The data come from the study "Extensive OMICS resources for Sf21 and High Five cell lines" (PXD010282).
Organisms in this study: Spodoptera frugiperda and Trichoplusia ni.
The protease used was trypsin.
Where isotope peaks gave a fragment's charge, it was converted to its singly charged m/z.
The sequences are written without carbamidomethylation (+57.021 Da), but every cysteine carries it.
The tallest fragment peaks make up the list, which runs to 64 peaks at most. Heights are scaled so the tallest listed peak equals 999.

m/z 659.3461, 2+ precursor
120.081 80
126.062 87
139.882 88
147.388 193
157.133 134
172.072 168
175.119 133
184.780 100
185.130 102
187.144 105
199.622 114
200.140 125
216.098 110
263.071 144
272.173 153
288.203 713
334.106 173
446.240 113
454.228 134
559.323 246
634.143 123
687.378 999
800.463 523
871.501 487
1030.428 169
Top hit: LADM[Oxidation]ALQLEAAR (very high, 99%)
Monoisotopic mass: 1316.6758 Da
Precursor mass error: +1.4 ppm
Intensity explained: 58%
Organism: Trichoplusia ni
Ion assignments:
y1: 175.12
y4: 446.24
y5: 559.32
y6: 687.38
y7: 800.46
y8: 871.50
b2: 185.13
b5-CH4SO: 454.23
a2: 157.13
internal DM[Oxidation]: 263.07
internal ADM[Oxidation]: 334.11